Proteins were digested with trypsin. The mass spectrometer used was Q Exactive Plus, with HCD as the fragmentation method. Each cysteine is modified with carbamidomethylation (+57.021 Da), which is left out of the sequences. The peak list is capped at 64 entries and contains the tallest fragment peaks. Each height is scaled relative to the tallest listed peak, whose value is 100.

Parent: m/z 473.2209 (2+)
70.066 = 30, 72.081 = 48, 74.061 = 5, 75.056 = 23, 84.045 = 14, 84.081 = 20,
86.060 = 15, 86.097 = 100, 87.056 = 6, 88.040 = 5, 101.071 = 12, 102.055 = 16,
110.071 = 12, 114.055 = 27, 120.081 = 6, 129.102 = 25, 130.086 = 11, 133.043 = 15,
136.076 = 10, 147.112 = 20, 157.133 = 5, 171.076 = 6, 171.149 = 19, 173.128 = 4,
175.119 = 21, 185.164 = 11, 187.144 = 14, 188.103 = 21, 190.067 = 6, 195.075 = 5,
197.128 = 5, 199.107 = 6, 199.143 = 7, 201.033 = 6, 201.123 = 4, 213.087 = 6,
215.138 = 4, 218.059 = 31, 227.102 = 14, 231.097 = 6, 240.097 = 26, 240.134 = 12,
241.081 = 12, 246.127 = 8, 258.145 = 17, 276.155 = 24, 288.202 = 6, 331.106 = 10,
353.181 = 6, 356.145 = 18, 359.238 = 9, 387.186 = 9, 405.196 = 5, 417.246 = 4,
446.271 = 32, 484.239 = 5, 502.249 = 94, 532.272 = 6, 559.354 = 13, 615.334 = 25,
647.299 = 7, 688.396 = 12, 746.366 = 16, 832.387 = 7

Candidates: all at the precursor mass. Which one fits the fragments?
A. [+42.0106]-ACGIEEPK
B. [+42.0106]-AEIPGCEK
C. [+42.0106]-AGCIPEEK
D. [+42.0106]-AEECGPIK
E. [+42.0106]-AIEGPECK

It's C: [+42.0106]-AGCIPEEK. Matched b and y ions stand at 6 for A, 4 for B, 9 for C, 3 for D and 3 for E.

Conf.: 0.99
Labelled peaks: {"70.066": "immonium P", "84.045": "immonium E-H2O", "84.081": "immonium K-NH3", "86.060": "a1+", "86.097": "immonium L/I", "102.055": "immonium E", "114.055": "b1+", "129.102": "y1-H2O+", "130.086": "y1-NH3+", "133.043": "immonium C(cam)", "147.112": "y1+", "171.076": "b2+", "199.107": "internal-PE-CO", "218.059": "internal-GC", "227.102": "internal-PE", "258.145": "y2-H2O+", "276.155": "y2+", "331.106": "b3+", "356.145": "internal-PEE", "387.186": "y3-H2O+", "405.196": "y3+", "484.239": "y4-H2O+", "502.249": "y4+", "615.334": "y5+", "832.387": "y7+"}